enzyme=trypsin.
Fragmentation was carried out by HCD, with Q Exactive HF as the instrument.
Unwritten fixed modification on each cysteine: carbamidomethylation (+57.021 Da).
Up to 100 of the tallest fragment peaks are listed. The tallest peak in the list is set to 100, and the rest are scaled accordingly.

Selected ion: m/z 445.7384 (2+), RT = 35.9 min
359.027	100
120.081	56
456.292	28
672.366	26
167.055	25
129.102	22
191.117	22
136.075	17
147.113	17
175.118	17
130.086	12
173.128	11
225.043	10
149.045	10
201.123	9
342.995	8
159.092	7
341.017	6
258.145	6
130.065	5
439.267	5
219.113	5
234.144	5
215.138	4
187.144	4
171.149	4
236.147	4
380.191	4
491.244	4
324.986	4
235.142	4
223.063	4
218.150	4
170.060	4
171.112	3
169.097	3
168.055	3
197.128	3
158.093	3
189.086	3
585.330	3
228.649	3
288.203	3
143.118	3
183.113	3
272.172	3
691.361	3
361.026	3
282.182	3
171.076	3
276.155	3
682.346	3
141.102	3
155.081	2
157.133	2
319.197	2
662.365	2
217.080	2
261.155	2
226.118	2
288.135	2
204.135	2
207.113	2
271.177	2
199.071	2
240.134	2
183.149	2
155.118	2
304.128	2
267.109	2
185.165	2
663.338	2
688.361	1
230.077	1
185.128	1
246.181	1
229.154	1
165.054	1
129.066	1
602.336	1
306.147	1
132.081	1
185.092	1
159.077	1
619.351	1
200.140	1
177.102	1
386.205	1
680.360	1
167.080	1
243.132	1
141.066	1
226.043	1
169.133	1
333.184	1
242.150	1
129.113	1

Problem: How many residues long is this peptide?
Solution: Peptide length = 8 residues.

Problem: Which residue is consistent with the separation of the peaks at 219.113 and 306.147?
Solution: The interval measures 87.034 and matches serine (S), residue mass 87.032.

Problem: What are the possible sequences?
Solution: AFSEPALR (0.98)

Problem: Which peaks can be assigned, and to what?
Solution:
ion	m/z
y(1)	175.118
y(2)	288.203
y(4)	456.292
y(4)++	228.649
y(5)	585.330
y(6)	672.366
b(2)	219.113
b(3)	306.147
y(1)-NH3	158.093
y(2)-NH3	271.177
y(4)-NH3	439.267
b(3)-H2O	288.135
a(2)	191.117
internal PAL	282.182
imm. F	120.081
imm. R	129.113